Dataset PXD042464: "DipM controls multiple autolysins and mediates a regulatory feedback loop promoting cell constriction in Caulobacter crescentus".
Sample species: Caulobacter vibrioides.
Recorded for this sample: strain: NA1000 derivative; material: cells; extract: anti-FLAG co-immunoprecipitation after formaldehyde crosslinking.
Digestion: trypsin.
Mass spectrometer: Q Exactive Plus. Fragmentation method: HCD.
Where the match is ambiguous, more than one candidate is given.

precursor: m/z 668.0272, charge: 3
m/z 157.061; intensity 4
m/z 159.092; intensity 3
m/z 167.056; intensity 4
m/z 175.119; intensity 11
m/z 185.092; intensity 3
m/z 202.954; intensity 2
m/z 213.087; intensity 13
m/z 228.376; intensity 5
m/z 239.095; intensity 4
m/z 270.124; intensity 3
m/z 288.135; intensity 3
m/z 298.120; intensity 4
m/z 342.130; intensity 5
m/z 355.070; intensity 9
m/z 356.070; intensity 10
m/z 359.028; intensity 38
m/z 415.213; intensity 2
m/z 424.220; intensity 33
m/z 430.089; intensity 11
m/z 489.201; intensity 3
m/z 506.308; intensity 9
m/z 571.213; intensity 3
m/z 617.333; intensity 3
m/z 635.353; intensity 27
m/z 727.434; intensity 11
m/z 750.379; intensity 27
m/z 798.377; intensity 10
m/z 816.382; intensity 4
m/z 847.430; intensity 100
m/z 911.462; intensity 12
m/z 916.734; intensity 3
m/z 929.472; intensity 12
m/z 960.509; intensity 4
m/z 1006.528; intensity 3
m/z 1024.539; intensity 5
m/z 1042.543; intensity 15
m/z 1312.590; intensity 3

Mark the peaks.
159.09: immonium W; 175.12: y1+; 185.09: int PD-CO; 213.09: int PD; 288.14: a2+; 298.12: b2-H2O+; 342.13: int PDE; 415.21: y7-H2O++; 424.22: y7++; 489.20: int PDEF; 506.31: y4+; 571.21: b5-H2O+; 617.33: y5-H2O+; 635.35: y5+; 750.38: y6+; 798.38: b7-H2O+; 816.38: b7+; 847.43: y7+; 911.46: b8-H2O+; 929.47: b8+; 960.51: y8+; 1024.54: b9-H2O+; 1042.54: b9+

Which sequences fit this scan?
EWGTDKVILIPDEFLAR
Assignment confidence: 99%

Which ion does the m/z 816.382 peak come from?
The ion b7+ accounts for m/z 816.382: the first 7 residues (EWGTDKV), charge 1+.

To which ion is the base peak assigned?
m/z 847.430 is assigned as y7+, that is, the last 7 residues (PDEFLAR), charge 1+.

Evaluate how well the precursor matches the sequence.
Theoretical m/z 668.0263; mass error +1.3 ppm.

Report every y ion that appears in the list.
y1, y4, y5, y6, y7 and y8.